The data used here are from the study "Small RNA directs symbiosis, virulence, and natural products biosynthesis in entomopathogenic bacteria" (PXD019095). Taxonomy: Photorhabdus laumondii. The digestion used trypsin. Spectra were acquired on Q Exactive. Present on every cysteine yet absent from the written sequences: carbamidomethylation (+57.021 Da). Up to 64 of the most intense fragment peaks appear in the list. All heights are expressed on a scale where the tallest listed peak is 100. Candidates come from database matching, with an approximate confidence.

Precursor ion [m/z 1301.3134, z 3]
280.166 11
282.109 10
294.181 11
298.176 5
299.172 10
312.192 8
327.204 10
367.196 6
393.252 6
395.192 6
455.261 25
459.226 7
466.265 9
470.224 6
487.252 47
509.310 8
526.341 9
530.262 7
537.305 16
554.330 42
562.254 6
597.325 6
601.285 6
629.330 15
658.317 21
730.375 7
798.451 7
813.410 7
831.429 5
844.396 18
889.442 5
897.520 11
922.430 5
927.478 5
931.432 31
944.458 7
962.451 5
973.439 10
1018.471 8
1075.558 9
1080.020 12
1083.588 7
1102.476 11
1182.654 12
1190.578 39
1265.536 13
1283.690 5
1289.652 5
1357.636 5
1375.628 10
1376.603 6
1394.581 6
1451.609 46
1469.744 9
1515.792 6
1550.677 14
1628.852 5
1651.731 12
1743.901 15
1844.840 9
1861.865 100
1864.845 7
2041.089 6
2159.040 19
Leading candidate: GVVAQVPFVDAVTTMLDPSIPLTVGEYEEWGNPENK (prob. 0.99)
Modifications: none; Theoretical neutral mass: 3900.9132 Da; Mass error: +1.3 ppm; Explained intensity: 75%
Fragment ions: y4 (487.252) | y6 (658.317) | y7 (844.396) | y8 (973.439) | y9 (1102.476) | y10 (1265.536) | y11 (1394.581) | y12 (1451.609) | y13 (1550.677) | y14 (1651.731) | y16 (1861.865) | y16(2+) (931.432) | y19 (2159.040) | y19(2+) (1080.020) | b4 (327.204) | b5 (455.261) | b6 (554.330) | b8 (798.451) | b9 (897.520) | b11 (1083.588) | b12 (1182.654) | b13 (1283.690) | b15 (1515.792) | b17 (1743.901) | y4-17 (470.224) | y16-17 (1844.840) | y16-18(2+) (922.430) | b6-17 (537.305) | a6 (526.341) | int PSI-18 (280.166) | int PLT-18 (294.181) | int PSI (298.176) | int VAQ (299.172) | int PLT (312.192) | int PFVD (459.226) | int PFVDA (530.262) | int PLTVGE (597.325) | int PFVDAV (629.330)